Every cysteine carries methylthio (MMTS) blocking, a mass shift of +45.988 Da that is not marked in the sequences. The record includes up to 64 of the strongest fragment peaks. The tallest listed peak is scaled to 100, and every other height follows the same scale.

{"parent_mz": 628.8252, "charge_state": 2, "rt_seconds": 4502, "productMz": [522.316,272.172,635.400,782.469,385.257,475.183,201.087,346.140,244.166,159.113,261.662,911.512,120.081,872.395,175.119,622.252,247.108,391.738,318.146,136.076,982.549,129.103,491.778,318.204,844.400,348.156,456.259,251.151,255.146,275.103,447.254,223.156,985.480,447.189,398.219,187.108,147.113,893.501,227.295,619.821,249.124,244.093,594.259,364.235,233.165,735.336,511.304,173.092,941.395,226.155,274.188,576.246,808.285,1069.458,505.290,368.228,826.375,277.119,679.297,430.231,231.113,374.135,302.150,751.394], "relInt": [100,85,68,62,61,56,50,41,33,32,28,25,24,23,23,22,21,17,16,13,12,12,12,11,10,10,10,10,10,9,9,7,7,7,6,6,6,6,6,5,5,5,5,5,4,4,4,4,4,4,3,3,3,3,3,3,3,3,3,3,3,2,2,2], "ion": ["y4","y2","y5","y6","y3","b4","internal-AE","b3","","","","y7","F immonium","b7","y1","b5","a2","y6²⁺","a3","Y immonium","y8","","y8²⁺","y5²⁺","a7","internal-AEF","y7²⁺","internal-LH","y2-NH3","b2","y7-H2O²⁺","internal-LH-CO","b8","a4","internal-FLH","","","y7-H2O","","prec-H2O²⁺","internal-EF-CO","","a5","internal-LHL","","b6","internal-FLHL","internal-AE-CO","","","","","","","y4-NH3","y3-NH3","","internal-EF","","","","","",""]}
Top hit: [Glu->pyro-Glu]-EYAEFLHLPR (confidence 75%); else something unlisted (confidence 25%)

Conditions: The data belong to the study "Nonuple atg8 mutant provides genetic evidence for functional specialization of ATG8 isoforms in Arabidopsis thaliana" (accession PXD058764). Sample: Arabidopsis thaliana. Experimental condition: strain: Col-0; material: seedlings, 7-day-old; extract: streptavidin pull-down of biotinylated proteins, on-bead trypsin digest. The proteins had been digested by trypsin. The mass spectrometer used was Orbitrap Exploris 480, with HCD as the fragmentation method.